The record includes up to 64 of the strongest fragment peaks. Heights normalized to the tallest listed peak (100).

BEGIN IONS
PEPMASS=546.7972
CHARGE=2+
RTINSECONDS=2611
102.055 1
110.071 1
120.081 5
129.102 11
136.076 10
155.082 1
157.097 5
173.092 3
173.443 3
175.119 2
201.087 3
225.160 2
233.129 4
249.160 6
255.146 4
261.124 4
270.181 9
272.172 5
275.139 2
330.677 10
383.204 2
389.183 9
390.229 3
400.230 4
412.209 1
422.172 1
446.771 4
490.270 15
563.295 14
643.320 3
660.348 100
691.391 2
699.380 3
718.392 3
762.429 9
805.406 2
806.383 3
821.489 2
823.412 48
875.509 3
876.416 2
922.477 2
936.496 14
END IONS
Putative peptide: GVIYPYQPR
Probability correct: 0.99
Bonds covered: 7 of 8 | Protein match: Lysyl oxidase homolog 1 (LOXL1, Q08397) | Residues: 223-231 | Species: Homo sapiens | Measured neutral mass: 1091.580 Da | Order not shown by the fragments: G1-V2
Assignments: 129.102 [a2]; 136.076 [imm(Y)]; 157.097 [b2]; 175.119 [y1]; 233.129 [int YP-CO]; 255.146 [y2-NH3]; 261.124 [int YP]; 270.181 [b3]; 272.172 [y2]; 330.677 [y5(2+)]; 383.204 [y3-NH3]; 389.183 [int PYQ]; 400.230 [y3]; 412.209 [y6(2+)]; 563.295 [y4]; 643.320 [y5-NH3]; 660.348 [y5]; 806.383 [y6-NH3]; 823.412 [y6]; 936.496 [y7]

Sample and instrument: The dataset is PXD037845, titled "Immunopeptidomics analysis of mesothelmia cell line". The specimen is from Homo sapiens. HLA class I immunopeptidome of a patient-derived epithelioid mesothelioma cell line, explored to find candidate tumor antigens (cancer testis antigens, endogenous retrovirus-derived and modified peptides) for vaccines. HLA-I peptides were immunoprecipitated from one cell line and fractionated into 10 pooled RP-HPLC fractions, each analysed by LC-MS/MS. Take into account that no protease digestion was applied to these peptides. The experiment used Orbitrap Fusion as its mass spectrometer.